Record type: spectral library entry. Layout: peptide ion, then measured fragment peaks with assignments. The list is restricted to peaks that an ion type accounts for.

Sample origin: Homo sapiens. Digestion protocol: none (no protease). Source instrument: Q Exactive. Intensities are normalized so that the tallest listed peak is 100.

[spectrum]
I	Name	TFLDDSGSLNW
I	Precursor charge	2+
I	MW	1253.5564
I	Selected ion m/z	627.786
Product m/z, rel_int, assignment
87.055, 10, immonium N
120.080, 40, immonium F
145.060, 2, SG internal
159.090, 47, immonium W
173.127, 5, SL-CO internal
183.112, 2, SL-H2O internal
201.122, 7, SL internal
203.065, 3, DS internal
205.096, 33, y(1)
214.081, 2, SGS-H2O internal
221.127, 100, a(2)
228.133, 5, LN internal
229.117, 5, LD internal
231.111, 3, b(2)-H2O
232.092, 2, SGS internal
233.163, 6, FL-CO internal
249.122, 38, b(2)
261.158, 4, FL internal
302.111, 22, y(2)-NH3
318.091, 2, DDS internal
319.138, 12, y(2)
344.143, 6, LDD internal
344.194, 2, b(3)-H2O
362.205, 3, b(3)
375.112, 1, DDSG internal
376.184, 4, FLD internal
431.173, 2, LDDS internal
477.232, 3, b(4)
491.210, 2, FLDD internal
574.246, 2, b(5)-H2O
592.255, 2, b(5)
805.328, 2, b(8)-H2O
876.335, 2, y(8)-NH3
Confidence in the match: 99%

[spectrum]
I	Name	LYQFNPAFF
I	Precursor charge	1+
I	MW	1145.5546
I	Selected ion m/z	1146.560
Product m/z, rel_int, assignment
84.045, 52, immonium Q-NH3
86.097, 56, immonium L/I
87.056, 6, immonium N
101.071, 100, immonium Q
120.081, 73, immonium F
136.076, 84, immonium Y
166.086, 8, y(1)
249.159, 50, a(2)
277.154, 39, b(2)
283.139, 31, NPA internal
313.154, 71, y(2)
316.165, 60, PAF internal
359.172, 3, FNP internal
390.176, 25, QFN internal
405.213, 56, b(3)
430.208, 13, FNPA internal
439.199, 8, YQF internal
481.243, 39, y(4)
524.286, 4, a(4)
552.279, 13, b(4)
553.240, 6, YQFN internal
649.299, 16, b(5)-NH3
666.322, 5, b(5)
Confidence in the match: 99%

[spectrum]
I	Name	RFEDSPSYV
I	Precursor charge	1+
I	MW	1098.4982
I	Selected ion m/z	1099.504
Product m/z, rel_int, assignment
84.045, 2, immonium E-H2O
112.087, 5, immonium R-NH3
120.081, 1, immonium F
136.075, 4, immonium Y
157.097, 1, SP-CO internal
185.092, 3, SP internal
281.149, 4, y(2)
304.175, 2, b(2)
348.156, 1, PSY internal
405.226, 4, a(3)
433.220, 11, b(3)
465.234, 6, y(4)
531.218, 33, b(4)-NH3
548.246, 100, b(4)
618.250, 5, b(5)-NH3
635.276, 7, b(5)
965.406, 2, b(8)-NH3
982.413, 3, b(8)
1081.500, 3, precursor-H2O
1082.479, 19, precursor-NH3
Confidence in the match: 99%

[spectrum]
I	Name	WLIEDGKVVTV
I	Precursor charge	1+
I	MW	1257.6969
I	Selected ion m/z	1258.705
Product m/z, rel_int, assignment
102.055, 4, immonium E
159.091, 17, immonium W
201.123, 6, y(2)-H2O
219.133, 5, y(2)
272.175, 56, a(2)
285.190, 8, GKV internal
300.169, 100, b(2)
301.147, 21, DGK internal
302.098, 4, EDG internal
327.239, 3, KVV internal
356.219, 4, LIE internal
358.159, 15, IED internal
384.261, 11, GKVV internal
400.218, 14, DGKV internal
413.254, 26, b(3)
415.183, 7, IEDG internal
430.193, 15, EDGK internal
471.241, 4, LIED internal
514.300, 4, a(4)
542.294, 12, b(4)
545.365, 6, y(5)
602.384, 8, y(6)
657.323, 12, b(5)
686.350, 4, a(6)
696.330, 4, b(6)-H2O
714.340, 10, b(6)
824.427, 9, b(7)-H2O
842.437, 29, b(7)
913.507, 7, a(8)
923.497, 46, b(8)-H2O
941.508, 68, b(8)
1040.577, 19, b(9)
Confidence in the match: 99%

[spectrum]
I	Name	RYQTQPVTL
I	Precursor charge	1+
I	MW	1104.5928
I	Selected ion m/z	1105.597
Product m/z, rel_int, assignment
84.044, 3, immonium Q-NH3
86.097, 4, immonium L/I
101.071, 5, immonium Q
112.087, 9, immonium R-NH3
136.075, 3, immonium Y
233.148, 11, y(2)
292.175, 2, a(2)
298.176, 5, PVT internal
320.171, 8, b(2)
411.262, 1, y(4)-H2O
429.270, 18, y(4)
448.229, 5, b(3)
521.282, 4, a(4)
531.267, 4, b(4)-H2O
532.249, 8, b(4)-NH3
539.317, 4, y(5)-H2O
549.274, 12, b(4)
557.323, 1, y(5)
649.341, 12, a(5)
659.326, 1, b(5)-H2O
660.308, 23, b(5)-NH3
677.336, 14, b(5)
757.365, 4, b(6)-NH3
774.391, 1, b(6)
845.461, 6, a(7)
856.426, 4, b(7)-NH3
873.459, 4, b(7)
931.482, 2, y(8)-H2O
946.513, 3, a(8)
957.471, 6, b(8)-NH3
974.499, 6, b(8)
1087.585, 8, precursor-H2O
1088.572, 100, precursor-NH3
Confidence in the match: 99%